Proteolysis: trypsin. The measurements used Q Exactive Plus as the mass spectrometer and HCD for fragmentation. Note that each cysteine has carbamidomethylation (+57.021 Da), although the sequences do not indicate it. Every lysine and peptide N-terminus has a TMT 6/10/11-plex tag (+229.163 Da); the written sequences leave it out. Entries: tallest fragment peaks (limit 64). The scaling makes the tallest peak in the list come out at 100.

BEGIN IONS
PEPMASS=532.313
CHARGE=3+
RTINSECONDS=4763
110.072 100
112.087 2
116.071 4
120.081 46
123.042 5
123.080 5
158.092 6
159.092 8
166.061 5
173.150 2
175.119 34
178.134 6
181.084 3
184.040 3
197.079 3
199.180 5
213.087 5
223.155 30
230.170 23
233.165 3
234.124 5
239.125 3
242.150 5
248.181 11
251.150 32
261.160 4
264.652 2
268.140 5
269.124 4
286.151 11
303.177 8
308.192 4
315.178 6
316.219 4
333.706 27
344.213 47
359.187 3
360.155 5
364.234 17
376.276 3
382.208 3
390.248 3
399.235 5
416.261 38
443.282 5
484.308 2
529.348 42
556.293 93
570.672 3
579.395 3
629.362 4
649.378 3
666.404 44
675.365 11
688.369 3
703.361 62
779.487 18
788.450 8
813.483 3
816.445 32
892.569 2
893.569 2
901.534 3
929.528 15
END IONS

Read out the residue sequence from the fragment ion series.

The precursor at m/z 532.313, charge 3+, has a neutral mass of 1593.917 Da.

Take water plus a proton (19.018) as the start and read the y series from the C-terminus:
y1 175.119: +156.101 = R
y2 303.177: +128.058 = Q
y3 416.261: +113.084 = L/I
y4 529.348: +113.087 = L/I
y5 666.404: +137.056 = H
y6 779.487: +113.083 = L/I
y7 892.569: +113.082 = L/I
From the last y ion up to MH+: 702.36 = an unread stretch

The b ions, taken from the N-terminus, build up from a proton (1.007):
b1 344.213: +343.206 = N with the terminal +229.16
b3 556.293: +212.080 = maybe D + P; order not shown
b4 703.361: +147.068 = F
b5 816.445: +113.084 = L/I
b6 929.528: +113.083 = L/I

Sequence with mass gaps: N<gap 212.080>FLLHLLQR. Mass does not tell L from I, so L stands for either.

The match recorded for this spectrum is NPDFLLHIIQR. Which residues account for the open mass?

212.080: PD, 212.080 by calculation
Whole peptide: calculated 1593.919 Da, measured 1593.917.

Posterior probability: 0.99
Annotation: 110.072 [imm. H], 112.087 [imm. R-NH3], 120.081 [imm. F], 158.092 [y1-NH3], 175.119 [y1], 213.087 [int. PD], 223.155 [int. LH-CO], 230.170 [tag ion], 233.165 [int. FL-CO], 242.150 [int. IQ], 251.150 [int. LH], 261.160 [int. FL], 286.151 [y2-NH3], 303.177 [y2], 316.219 [a1], 333.706 [y5^2], 344.213 [b1], 360.155 [int. PDF], 364.234 [int. LLH], 390.248 [y6^2], 399.235 [y3-NH3], 416.261 [y3], 529.348 [y4], 556.293 [b3], 649.378 [y5-NH3], 666.404 [y5], 675.365 [a4], 703.361 [b4], 779.487 [y6], 788.450 [a5], 816.445 [b5], 892.569 [y7], 893.569 [y7 M+1], 901.534 [a6], 929.528 [b6]